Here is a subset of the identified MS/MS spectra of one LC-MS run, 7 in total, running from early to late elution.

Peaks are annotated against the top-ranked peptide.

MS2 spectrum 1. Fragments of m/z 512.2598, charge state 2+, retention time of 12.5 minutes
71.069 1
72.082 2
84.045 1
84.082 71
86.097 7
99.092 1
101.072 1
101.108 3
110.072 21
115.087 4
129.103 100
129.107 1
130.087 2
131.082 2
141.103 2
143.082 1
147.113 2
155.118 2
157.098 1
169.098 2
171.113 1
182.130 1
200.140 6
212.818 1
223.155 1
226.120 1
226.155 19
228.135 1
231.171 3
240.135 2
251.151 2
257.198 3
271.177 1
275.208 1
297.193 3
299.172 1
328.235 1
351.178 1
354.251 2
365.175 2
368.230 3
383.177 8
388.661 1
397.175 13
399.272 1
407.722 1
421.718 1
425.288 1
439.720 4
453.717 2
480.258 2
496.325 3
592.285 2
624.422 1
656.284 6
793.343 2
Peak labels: 84.082 (imm(K-NH3)) | 110.072 (imm(H)) | 397.175 (b7^2) | 86.097 (imm(L/I)) | 656.284 (b6) | 368.230 (y3) | 101.108 (a1) | 231.171 (y2) | 453.717 (b8^2) | 240.135 (b2-H2O) | 592.285 (b6-CH4SO) | 72.082 (imm(V)) | 480.258 (precursor-CH4SO^2) | 793.343 (b7) | 84.045 (imm(E-H2O)) | 388.661 (b7-NH3^2)
ID: KEM(ox)GGHHIV 90%

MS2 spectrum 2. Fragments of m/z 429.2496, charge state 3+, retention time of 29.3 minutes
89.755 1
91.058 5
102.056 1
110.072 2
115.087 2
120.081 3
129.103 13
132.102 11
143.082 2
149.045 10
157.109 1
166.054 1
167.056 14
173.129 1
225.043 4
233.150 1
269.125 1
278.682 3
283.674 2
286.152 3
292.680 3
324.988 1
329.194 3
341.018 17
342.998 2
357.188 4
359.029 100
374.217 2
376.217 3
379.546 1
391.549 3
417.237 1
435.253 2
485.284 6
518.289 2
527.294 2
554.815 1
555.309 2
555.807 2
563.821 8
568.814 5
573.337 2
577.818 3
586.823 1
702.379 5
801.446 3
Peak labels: 132.102 (y1) | 485.284 (b4) | 702.379 (y6) | 568.814 (b10-H2O^2) | 357.188 (b3) | 286.152 (b2) | 577.818 (b10^2) | 292.680 (b5^2) | 329.194 (a3) | 801.446 (y7) | 435.253 (b7^2) | 527.294 (b9^2) | 518.289 (b9-H2O^2) | 573.337 (y5) | 283.674 (b5-H2O^2) | 417.237 (y4) | 269.125 (b2-NH3) | 233.150 (y2) | 102.056 (imm(E))
ID: REAKVERPSTL 99%

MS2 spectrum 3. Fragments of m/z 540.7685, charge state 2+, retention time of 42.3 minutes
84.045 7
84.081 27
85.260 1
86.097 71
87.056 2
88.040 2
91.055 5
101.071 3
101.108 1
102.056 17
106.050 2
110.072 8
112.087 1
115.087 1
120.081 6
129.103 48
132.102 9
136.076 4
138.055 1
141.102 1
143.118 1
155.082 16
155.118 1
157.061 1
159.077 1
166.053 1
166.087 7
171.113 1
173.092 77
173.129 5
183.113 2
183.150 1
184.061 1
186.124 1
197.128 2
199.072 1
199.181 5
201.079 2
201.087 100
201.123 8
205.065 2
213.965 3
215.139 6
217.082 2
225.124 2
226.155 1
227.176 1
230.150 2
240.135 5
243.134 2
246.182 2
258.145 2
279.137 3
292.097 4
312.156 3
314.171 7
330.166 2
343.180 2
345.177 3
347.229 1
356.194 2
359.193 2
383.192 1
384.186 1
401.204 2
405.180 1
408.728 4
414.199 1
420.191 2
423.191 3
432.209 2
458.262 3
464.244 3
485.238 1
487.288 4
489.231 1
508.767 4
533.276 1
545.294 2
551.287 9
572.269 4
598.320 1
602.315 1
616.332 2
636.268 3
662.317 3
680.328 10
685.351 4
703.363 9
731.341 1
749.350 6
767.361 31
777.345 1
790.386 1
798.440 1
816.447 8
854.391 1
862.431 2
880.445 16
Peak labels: 201.087 (b2) | 173.092 (a2) | 86.097 (imm(L/I)) | 767.361 (y7) | 84.081 (imm(K-NH3)) | 102.056 (imm(E)) | 880.445 (y8) | 680.328 (y6) | 551.287 (y5) | 703.363 (y7-CH4SO) | 132.102 (y1) | 201.123 (LS internal) | 816.447 (y8-CH4SO) | 84.045 (imm(E-H2O)) | 314.171 (b3) | 215.139 (y2-CH4SO) | 749.350 (y7-H2O) | 173.129 (LS-CO internal) | 240.135 (EK-H2O internal) | 487.288 (y5-CH4SO) | 508.767 (precursor-CH4SO^2) | 292.097 (SGM(ox) internal) | 345.177 (SEK internal) | 312.156 (ELS-H2O internal) | 662.317 (y6-H2O) | 423.191 (y4) | 458.262 (LSEK internal) | 279.137 (y2) | 183.113 (LS-H2O internal) | 432.209 (y8-NH3^2) | 616.332 (y6-CH4SO) | 420.191 (KSGM(ox) internal) | 862.431 (y8-H2O) | 230.150 (EK-CO internal) | 243.134 (EL internal) | 225.124 (EL-H2O internal) | 258.145 (EK internal) | 330.166 (ELS internal) | 217.082 (SE internal) | 401.204 (b4) | 205.065 (GM(ox) internal) | 359.193 (y4-CH4SO) | 405.180 (y4-H2O) | 199.072 (SE-H2O internal) | 101.108 (imm(K)) | 383.192 (b4-H2O) | 533.276 (y5-H2O) | 384.186 (y7^2)
ID: AELSEKSGM(ox)L 99%

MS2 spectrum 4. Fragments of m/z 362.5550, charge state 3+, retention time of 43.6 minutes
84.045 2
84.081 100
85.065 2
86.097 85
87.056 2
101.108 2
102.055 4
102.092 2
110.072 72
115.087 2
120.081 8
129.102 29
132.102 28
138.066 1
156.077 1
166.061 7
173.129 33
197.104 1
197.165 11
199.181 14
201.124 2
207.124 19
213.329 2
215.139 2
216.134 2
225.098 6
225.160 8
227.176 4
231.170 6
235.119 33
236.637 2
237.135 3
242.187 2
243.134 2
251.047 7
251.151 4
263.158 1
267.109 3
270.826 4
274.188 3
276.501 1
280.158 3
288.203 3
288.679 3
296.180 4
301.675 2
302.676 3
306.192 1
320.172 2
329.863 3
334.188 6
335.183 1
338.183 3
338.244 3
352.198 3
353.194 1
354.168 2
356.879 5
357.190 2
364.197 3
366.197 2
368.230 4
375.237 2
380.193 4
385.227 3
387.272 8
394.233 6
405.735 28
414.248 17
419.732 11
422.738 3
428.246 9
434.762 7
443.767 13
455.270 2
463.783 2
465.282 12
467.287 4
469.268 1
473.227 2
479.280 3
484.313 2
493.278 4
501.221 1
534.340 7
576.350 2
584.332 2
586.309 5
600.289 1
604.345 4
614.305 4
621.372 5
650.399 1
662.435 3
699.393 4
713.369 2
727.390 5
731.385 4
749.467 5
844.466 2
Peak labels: 84.081 (imm(K-NH3)) | 86.097 (imm(L/I)) | 110.072 (imm(H)) | 132.102 (y1) | 465.282 (y4) | 419.732 (b7-NH3^2) | 428.246 (b7^2) | 225.160 (b2-NH3) | 334.188 (PHV internal) | 231.170 (y2) | 621.372 (b5) | 356.879 (precursor-NH3^3) | 368.230 (y3) | 467.287 (b4-NH3) | 380.193 (IEH internal) | 604.345 (b5-NH3) | 493.278 (LIEH internal) | 102.055 (imm(E)) | 731.385 (y6) | 422.738 (y7^2) | 338.244 (b3-NH3) | 302.676 (b5-NH3^2) | 479.280 (y8^2) | 484.313 (b4) | 101.108 (a1) | 301.675 (y5^2) | 713.369 (y6-H2O) | 242.187 (b2) | 84.045 (imm(E-H2O)) | 357.190 (y6-H2O^2) | 844.466 (y7) | 366.197 (y6^2) | 501.221 (EHPH internal) | 469.268 (b8-NH3^2)
ID: KLIEHPHVL 99%

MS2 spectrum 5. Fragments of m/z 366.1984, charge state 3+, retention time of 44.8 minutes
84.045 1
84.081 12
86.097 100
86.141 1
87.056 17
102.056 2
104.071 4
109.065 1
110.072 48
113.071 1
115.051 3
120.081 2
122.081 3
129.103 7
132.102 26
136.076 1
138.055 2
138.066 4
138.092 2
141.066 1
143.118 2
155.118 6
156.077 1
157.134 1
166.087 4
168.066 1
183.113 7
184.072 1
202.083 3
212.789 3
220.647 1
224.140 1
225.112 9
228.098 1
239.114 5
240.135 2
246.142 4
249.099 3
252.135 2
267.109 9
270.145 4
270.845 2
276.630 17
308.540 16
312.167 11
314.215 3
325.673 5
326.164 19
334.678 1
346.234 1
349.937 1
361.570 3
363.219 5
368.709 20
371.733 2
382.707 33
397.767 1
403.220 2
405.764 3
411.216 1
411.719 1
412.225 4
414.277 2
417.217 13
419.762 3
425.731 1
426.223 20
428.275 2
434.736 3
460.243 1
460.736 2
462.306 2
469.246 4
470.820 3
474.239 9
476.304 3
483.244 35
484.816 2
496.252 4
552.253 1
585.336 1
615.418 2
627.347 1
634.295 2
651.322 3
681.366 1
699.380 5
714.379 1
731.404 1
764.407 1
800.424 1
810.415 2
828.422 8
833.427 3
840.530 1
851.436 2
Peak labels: 86.097 (imm(L/I)) | 110.072 (imm(H)) | 483.244 (b8^2) | 382.707 (b6^2) | 132.102 (y1) | 426.223 (b7^2) | 326.164 (b5^2) | 87.056 (imm(N)) | 276.630 (b4^2) | 417.217 (b7-H2O^2) | 474.239 (b8-H2O^2) | 267.109 (b2) | 239.114 (a2) | 246.142 (y2) | 651.322 (b5) | 249.099 (b2-H2O) | 202.083 (SN internal) | 833.427 (b7-H2O) | 851.436 (b7) | 634.295 (b5-NH3) | 102.056 (imm(E)) | 84.045 (imm(E-H2O)) | 764.407 (b6) | 552.253 (b4) | 184.072 (SN-H2O internal)
ID: HEERVISNL 99%

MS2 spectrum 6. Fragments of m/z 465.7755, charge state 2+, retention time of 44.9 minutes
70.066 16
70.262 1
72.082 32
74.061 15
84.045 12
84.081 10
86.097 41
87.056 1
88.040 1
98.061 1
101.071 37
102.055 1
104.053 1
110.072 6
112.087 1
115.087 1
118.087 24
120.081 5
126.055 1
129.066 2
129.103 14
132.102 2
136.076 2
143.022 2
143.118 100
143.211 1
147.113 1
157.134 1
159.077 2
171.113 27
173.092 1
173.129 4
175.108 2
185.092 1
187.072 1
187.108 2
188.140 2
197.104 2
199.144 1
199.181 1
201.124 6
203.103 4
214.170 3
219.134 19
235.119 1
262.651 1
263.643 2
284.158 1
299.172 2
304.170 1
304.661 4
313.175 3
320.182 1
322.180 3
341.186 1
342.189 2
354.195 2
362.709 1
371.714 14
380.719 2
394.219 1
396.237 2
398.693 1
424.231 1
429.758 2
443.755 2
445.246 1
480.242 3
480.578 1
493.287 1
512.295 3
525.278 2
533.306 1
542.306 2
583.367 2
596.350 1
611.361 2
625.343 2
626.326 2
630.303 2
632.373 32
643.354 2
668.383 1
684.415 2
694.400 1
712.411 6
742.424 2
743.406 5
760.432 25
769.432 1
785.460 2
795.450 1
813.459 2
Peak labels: 143.118 (a2) | 86.097 (imm(L/I)) | 101.071 (imm(Q)) | 72.082 (imm(V)) | 632.373 (y6) | 171.113 (b2) | 760.432 (y7) | 118.087 (y1) | 219.134 (y2) | 74.061 (imm(T)) | 371.714 (y7-H2O^2) | 84.045 (imm(Q-NH3)) | 201.124 (y2-H2O) | 712.411 (b7) | 743.406 (y7-NH3) | 203.103 (TT internal) | 512.295 (b5) | 299.172 (b3) | 380.719 (y7^2) | 684.415 (a7) | 175.108 (TT-CO internal) | 742.424 (y7-H2O) | 785.460 (a8) | 611.361 (b6) | 583.367 (a6) | 813.459 (b8) | 342.189 (QGR internal) | 185.092 (TT-H2O internal) | 694.400 (b7-H2O) | 795.450 (b8-H2O) | 320.182 (y3) | 112.087 (imm(R-NH3))
ID: GLQGRVTTV 99%

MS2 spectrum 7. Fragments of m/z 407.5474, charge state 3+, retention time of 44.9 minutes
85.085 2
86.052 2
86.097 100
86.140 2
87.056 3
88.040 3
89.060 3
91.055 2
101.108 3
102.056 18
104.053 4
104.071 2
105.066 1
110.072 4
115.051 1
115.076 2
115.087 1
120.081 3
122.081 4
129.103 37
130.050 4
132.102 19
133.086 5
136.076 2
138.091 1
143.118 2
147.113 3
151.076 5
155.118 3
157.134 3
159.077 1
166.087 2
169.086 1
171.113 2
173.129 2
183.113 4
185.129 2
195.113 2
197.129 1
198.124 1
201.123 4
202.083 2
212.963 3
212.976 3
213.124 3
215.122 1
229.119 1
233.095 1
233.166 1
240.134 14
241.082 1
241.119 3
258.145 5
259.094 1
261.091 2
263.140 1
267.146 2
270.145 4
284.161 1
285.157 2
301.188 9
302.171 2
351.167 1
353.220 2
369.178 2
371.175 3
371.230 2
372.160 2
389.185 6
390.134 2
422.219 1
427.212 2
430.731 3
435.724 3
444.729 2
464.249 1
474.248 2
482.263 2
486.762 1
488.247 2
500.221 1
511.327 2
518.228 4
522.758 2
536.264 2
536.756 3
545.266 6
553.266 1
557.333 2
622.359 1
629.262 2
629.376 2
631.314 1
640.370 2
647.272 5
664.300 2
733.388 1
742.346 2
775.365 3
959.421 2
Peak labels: 86.097 (imm(L/I)) | 132.102 (y1) | 102.056 (imm(E)) | 240.134 (b2-H2O) | 389.185 (b3) | 545.266 (b9^2) | 258.145 (b2) | 647.272 (b5) | 183.113 (IS-H2O internal) | 518.228 (b4) | 201.123 (IS internal) | 104.053 (imm(M)) | 87.056 (imm(N)) | 241.119 (b2-NH3) | 371.175 (b3-H2O) | 536.756 (b9-NH3^2) | 101.108 (a1) | 775.365 (b6) | 435.724 (b7-H2O^2) | 488.247 (b8^2) | 536.264 (b9-H2O^2) | 202.083 (SN internal) | 371.230 (EKI internal) | 390.134 (EME internal) | 557.333 (y5-NH3) | 261.091 (EM internal) | 173.129 (IS-CO internal) | 372.160 (b3-NH3) | 353.220 (EKI-H2O internal) | 444.729 (b7^2) | 629.262 (b5-H2O) | 500.221 (b4-H2O) | 241.082 (EE-H2O internal) | 229.119 (y2-NH3) | 233.095 (EM-CO internal) | 259.094 (EE internal)
ID: KEMEEKISNL 99%

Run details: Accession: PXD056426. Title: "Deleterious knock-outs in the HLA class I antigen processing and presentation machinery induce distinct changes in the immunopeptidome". The sample analysed here came from Homo sapiens. Sample conditions: strain: HAP1; material: cultured cells; extract: HLA class I immunopeptides (W6/32 immunoprecipitation). The workflow contained no protease digestion step. Tandem mass spectra were obtained on Q Exactive HF by means of HCD fragmentation.